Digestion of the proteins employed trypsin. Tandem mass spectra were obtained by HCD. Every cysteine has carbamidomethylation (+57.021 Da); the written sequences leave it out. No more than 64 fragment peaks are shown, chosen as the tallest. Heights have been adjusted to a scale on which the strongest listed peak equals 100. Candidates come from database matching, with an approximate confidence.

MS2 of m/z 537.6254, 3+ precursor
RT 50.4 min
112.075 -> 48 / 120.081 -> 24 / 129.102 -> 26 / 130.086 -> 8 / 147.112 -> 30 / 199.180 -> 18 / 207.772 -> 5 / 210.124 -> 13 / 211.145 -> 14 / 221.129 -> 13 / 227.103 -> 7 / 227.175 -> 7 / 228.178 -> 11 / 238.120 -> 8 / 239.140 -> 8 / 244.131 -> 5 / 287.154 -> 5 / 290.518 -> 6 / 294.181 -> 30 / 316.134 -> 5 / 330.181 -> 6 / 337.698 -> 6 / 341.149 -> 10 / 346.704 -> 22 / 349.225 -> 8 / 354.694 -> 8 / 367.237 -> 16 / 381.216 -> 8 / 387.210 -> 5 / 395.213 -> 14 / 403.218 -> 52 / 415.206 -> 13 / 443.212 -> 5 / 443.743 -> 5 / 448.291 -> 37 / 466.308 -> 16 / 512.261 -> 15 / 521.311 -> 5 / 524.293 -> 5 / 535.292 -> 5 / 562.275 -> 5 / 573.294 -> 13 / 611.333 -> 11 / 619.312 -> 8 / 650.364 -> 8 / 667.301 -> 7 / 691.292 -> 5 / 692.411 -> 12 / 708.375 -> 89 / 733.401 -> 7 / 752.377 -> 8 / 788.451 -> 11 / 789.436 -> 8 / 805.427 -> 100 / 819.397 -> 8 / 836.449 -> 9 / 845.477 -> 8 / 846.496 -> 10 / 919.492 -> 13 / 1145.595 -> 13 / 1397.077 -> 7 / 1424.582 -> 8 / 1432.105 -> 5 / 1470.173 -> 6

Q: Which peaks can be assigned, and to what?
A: 147.112 [y1], 294.181 [y2], 524.293 [y4], 611.333 [y5], 708.375 [y6], 354.694 [y6²⁺], 805.427 [y7], 403.218 [y7²⁺], 919.492 [y8], 1145.595 [y10], 573.294 [y10²⁺], 239.140 [b2], 367.237 [b3], 466.308 [b4], 692.411 [b6], 346.704 [b6²⁺], 129.102 [y1-H2O], 130.086 [y1-NH3], 221.129 [b2-H2O], 349.225 [b3-H2O], 448.291 [b4-H2O], 337.698 [b6-H2O²⁺], 395.213 [b7-NH3²⁺], 443.743 [b8-NH3²⁺], 535.292 [b10-H2O²⁺], 112.075 [a1], 211.145 [a2], 227.103 [int. PE], 316.134 [int. PSM], 341.149 [int. PEN], 415.206 [int. PSMV], 562.275 [int. PSMVF], 120.081 [Imm-F]

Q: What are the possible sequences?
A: (+42.01)-PVKVPENPPSMVFK
Certainty: almost certain
Not ruled out: -

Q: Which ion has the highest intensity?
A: Ion: y7. m/z: 805.427. Corresponds to the last 7 residues (PPSMVFK), charge 1+.